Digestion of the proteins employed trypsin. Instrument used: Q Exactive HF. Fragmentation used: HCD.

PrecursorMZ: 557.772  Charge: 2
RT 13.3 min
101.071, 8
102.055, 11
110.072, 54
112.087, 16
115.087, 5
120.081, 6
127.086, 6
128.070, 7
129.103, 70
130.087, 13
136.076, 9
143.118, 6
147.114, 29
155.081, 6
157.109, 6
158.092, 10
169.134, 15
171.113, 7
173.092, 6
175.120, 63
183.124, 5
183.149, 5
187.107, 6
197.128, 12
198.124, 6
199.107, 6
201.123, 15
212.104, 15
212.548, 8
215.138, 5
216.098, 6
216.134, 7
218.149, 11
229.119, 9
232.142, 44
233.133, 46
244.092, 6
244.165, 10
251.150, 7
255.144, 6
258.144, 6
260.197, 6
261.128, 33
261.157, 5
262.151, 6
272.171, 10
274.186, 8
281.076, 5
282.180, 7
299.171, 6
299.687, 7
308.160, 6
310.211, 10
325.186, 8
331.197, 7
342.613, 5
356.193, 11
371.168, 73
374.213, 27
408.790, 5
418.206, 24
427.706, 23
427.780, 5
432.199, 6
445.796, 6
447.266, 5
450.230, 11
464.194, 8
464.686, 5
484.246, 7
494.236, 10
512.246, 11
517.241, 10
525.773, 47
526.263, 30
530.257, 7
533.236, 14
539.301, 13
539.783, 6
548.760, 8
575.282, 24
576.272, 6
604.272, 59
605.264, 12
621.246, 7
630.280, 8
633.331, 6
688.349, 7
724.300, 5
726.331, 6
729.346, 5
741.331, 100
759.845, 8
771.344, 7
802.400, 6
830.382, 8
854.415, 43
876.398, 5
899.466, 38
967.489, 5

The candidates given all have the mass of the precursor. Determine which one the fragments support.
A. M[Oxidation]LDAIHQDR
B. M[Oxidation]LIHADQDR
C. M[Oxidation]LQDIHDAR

M[Oxidation]LIHADQDR, listed as B. Number of matched b and y ions: 7 for A, 11 for B and 6 for C.

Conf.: very strong, 99%
Fragment ions: 101.071 imm. Q; 110.072 imm. H; 112.087 imm. R-NH3; 157.109 y(1)-H2O; 158.092 y(1)-NH3; 175.120 y(1); 197.128 b(2)-CH4SO; 216.098 int(DQ-CO); 233.133 a(2); 244.092 int(DQ); 251.150 int(IH); 261.128 b(2); 371.168 y(6)++; 374.213 b(3); 418.206 y(3); 427.706 y(7)++; 525.773 p-CH4SO++; 533.236 y(4); 548.760 p-H2O++; 604.272 y(5); 724.300 y(6)-NH3; 741.331 y(6); 854.415 y(7); 967.489 y(8)